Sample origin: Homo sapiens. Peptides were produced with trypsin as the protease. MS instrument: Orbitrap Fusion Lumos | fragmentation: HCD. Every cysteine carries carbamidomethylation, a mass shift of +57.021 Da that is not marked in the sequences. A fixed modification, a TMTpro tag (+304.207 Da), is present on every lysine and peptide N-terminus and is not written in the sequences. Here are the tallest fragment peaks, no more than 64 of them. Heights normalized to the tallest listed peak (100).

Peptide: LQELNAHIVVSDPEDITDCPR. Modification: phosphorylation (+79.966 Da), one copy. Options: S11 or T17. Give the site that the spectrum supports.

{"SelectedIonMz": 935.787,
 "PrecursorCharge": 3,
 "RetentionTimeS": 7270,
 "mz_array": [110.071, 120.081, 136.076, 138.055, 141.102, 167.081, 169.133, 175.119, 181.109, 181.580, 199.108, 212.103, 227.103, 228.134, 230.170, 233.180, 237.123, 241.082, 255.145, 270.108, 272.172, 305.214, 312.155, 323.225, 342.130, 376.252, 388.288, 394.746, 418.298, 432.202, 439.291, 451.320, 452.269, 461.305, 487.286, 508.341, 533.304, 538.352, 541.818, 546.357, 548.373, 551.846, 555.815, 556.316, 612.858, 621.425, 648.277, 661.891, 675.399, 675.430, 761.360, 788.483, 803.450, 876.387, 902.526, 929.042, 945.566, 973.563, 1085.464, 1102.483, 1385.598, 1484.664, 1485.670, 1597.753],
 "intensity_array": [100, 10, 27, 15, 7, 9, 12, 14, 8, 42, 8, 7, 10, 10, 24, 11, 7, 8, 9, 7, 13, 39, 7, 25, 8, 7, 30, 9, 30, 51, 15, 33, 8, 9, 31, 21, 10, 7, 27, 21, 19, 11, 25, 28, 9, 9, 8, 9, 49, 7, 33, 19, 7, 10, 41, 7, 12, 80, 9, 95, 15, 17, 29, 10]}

The site turns out to be S11: LQELNAHIVVS(+79.97)DPEDITDCPR. Placement on S11 fits y6 at 761.360, y7 at 876.387 and y9 at 1102.483; placement on T17 does not.

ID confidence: 99%
Annotation: imm(H) 110.071; y1 175.119; internal-PE-CO 199.108; internal-PE 227.103; internal-LN 228.134; y2-NH3 255.145; y2 272.172; intact tag 305.214; internal-DPE 342.130; b1 418.298; y3 432.202; b2 546.357; b7 2+ 555.815; b7 2+ M+1 556.316; y5 648.277; b9 2+ 661.891; b3 675.399; y6 761.360; b4 788.483; b12-H3PO4 2+ 803.450; y7 876.387; b5 902.526; a6 945.566; b6 973.563; y9-NH3 1085.464; y9 1102.483; y12-H3PO4 1385.598; y13-H3PO4 1484.664; y13-H3PO4 M+1 1485.670; y14-H3PO4 1597.753